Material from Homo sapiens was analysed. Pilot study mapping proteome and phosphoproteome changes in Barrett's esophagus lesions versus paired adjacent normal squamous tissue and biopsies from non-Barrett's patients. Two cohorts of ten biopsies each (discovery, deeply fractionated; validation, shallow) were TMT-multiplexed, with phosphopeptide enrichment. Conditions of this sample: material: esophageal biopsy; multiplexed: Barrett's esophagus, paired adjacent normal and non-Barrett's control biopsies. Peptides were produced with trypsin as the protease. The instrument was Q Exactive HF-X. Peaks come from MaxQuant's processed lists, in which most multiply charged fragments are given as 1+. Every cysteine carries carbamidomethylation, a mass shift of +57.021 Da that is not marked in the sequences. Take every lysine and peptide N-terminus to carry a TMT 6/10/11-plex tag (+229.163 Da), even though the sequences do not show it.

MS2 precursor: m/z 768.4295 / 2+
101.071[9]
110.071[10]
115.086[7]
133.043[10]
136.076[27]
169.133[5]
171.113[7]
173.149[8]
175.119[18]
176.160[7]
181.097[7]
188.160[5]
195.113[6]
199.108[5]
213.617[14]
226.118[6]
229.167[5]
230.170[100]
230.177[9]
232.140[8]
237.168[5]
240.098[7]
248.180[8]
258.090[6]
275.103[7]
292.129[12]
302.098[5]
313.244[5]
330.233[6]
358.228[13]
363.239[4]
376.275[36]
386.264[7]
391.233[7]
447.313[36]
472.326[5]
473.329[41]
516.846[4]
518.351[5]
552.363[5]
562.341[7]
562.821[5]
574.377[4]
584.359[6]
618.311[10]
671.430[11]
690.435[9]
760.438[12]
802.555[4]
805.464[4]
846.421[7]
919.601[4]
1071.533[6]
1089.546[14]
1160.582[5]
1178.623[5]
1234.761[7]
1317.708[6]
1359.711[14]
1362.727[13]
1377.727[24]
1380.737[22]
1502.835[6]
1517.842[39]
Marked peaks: y1 +K at 376.275, y2 +A at 447.313, y3 +A at 518.351, y5 +TA at 690.435, y6 +D at 805.464, y9 +MEL at 1178.623, b1 +Q at 358.228, b3 +ME at 618.311, b5 +LD at 846.421, b8 +TAA at 1089.546, b9 +A at 1160.582, b8-H2O at 1071.533, a1 at 330.233, immonium Q at 101.071, whole tag at 230.170
Assignment: QMELDTAAAK
Match probability: 99%
Lower-ranked matches: -
PTMs: only the fixed ones
Elemental formula: C60[13C]8H116N14[15N]2O21S
Calculated monoisotopic mass: 1534.8431 Da
Precursor mass error: +0.9 ppm
Bond coverage: 7 of 9
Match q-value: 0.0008
From protein: RelA-associated inhibitor (PPP1R13L, Q8WUF5)
Residues: 29-38
Protein's organism: Homo sapiens
Order not fixed by the main ion series: M2-E3, T6-A7